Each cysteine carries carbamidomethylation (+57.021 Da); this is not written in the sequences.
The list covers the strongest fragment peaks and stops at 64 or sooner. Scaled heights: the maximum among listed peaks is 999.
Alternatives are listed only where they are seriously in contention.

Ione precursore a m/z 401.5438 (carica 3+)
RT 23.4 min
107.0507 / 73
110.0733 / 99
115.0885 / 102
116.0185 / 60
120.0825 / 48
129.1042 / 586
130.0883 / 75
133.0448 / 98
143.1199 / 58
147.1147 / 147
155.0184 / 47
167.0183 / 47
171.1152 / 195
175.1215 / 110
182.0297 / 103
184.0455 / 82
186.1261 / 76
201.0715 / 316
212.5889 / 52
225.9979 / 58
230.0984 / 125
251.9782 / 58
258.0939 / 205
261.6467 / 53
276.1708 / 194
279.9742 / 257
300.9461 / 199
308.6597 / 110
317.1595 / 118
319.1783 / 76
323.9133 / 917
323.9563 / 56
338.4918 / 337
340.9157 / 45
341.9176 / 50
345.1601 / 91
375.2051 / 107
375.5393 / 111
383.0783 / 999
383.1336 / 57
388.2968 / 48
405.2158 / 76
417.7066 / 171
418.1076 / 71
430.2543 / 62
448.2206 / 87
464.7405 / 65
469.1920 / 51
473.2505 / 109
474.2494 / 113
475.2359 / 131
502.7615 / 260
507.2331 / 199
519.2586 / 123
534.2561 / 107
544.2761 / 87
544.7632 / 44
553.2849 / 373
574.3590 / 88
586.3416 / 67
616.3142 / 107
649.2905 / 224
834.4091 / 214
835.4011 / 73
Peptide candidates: {"PTGLGKDEETR": "99%"}
Molecular formula: C49H83N15O20 | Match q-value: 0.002 | Termini: one end was not made by the enzyme | Order not shown by the fragments: G5-K6
Peaks accounted for:
553.2849	y10^2+
502.7615	y9^2+
649.2905	y5
834.4091	y7
171.1152	a2
276.1708	y2
417.7066	y7^2+
474.2494	y8^2+
175.1215	y1
534.2561	y4
544.2761	y10-18^2+
405.2158	y3

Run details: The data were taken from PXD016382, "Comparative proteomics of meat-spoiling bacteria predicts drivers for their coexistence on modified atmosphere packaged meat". Protease used: trypsin. Acquisition details: instrument Q Exactive HF-X, fragmentation HCD.